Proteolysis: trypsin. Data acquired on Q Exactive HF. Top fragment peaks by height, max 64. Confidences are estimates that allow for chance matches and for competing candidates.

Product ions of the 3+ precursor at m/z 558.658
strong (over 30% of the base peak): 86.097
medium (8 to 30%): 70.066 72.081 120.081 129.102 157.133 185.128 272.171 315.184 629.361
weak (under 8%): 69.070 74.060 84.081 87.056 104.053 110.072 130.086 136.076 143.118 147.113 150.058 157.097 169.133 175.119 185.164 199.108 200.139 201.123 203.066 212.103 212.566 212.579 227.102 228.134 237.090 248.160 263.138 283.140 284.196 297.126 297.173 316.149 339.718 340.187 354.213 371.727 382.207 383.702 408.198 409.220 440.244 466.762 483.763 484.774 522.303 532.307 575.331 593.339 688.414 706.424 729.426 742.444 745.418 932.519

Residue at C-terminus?
The residue is lysine (K).

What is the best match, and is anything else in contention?
1. IALGHTLPELPNAVTK 99%

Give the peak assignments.
* 147.113 = y1
* 74.060 = y1^2
* 248.160 = y2
* 532.307 = y5
* 629.361 = y6
* 315.184 = y6^2
* 742.444 = y7
* 371.727 = y7^2
* 484.774 = y9^2
* 745.418 = y14^2
* 185.128 = b2
* 593.339 = b6
* 297.173 = b6^2
* 706.424 = b7
* 932.519 = b9
* 466.762 = b9^2
* 129.102 = y1-H2O
* 130.086 = y1-NH3
* 201.123 = y4-NH3^2
* 575.331 = b6-H2O
* 688.414 = b7-H2O
* 157.133 = a2
* 199.108 = PE-CO internal
* 212.103 = PN internal
* 227.102 = PE internal
* 283.140 = PNA internal
* 340.187 = LPE internal
* 382.207 = PNAV internal
* 409.220 = LGHT internal
* 70.066 = imm(P)
* 72.081 = imm(V)
* 84.081 = imm(K-NH3)
* 86.097 = imm(L/I)
* 87.056 = imm(N)
* 110.072 = imm(H)